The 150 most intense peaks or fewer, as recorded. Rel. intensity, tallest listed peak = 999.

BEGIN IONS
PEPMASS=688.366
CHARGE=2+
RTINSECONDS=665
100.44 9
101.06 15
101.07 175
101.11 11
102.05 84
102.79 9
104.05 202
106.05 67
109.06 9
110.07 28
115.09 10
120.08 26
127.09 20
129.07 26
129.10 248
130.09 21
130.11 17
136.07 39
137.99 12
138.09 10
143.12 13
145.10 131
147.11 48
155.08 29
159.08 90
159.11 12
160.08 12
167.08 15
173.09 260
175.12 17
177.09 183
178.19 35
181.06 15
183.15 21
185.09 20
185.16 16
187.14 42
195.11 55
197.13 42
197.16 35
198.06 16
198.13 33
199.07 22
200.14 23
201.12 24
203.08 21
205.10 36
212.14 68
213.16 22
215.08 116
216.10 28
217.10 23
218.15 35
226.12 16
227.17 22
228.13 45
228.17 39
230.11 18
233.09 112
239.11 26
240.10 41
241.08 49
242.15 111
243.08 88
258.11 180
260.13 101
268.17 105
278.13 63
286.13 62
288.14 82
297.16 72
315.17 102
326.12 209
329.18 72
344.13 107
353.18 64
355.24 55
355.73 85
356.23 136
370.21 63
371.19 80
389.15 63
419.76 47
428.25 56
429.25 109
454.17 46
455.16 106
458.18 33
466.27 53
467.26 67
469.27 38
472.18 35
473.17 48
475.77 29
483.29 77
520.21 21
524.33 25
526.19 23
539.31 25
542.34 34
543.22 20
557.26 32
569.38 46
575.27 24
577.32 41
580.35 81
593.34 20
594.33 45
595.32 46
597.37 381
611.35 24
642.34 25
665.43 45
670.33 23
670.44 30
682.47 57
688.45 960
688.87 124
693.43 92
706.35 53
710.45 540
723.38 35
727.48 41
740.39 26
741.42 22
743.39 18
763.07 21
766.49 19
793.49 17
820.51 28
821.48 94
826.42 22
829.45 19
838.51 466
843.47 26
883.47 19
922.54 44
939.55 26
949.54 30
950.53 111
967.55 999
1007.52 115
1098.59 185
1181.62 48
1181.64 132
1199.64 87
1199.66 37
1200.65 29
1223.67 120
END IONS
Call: KVQQLLQEMTAS (confident)
Modifications: none
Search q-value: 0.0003
Measured neutral mass: 1374.717 Da
Residues the ladder does not order: K1-V2, Q4-L5
Identified fragments: 106.05 (y1), 177.09 (y2), 278.13 (y3), 228.17 (b2), 356.23 (b3), 597.37 (b5), 710.45 (b6), 355.73 (b6^2+), 838.51 (b7), 419.76 (b7^2+), 967.55 (b8), 1098.59 (b9), 1199.64 (b10), 159.08 (y2-H2O), 260.13 (y3-H2O), 520.21 (y5-H2O), 467.26 (b4-NH3), 580.35 (b5-NH3), 693.43 (b6-NH3), 820.51 (b7-H2O), 821.48 (b7-NH3), 949.54 (b8-H2O), 950.53 (b8-NH3), 475.77 (b8-NH3^2+), 1181.64 (b10-H2O), 101.11 (a1), 569.38 (a5), 145.10 (internal TA-CO), 155.08 (internal TA-H2O), 173.09 (internal TA), 200.14 (internal VQ-CO), 205.10 (internal MT-CO), 215.08 (internal MT-H2O), 227.17 (internal LL), 228.13 (internal VQ), 230.11 (internal QE-CO), 233.09 (internal MT), 240.10 (internal QE-H2O), 242.15 (internal QL), 258.11 (internal QE), 353.18 (internal LQE-H2O), 355.24 (internal QLL), 370.21 (internal QQL), 371.19 (internal LQE), 389.15 (internal QEM), 469.27 (internal VQQL), 483.29 (internal QQLL), 101.07 (imm Q), 102.05 (imm E), 104.05 (imm M), 160.08 (y2-H2O 13C), 1200.65 (b10 13C)

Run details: The peptides result from digestion with trypsin. Instrument = Orbitrap Fusion Lumos.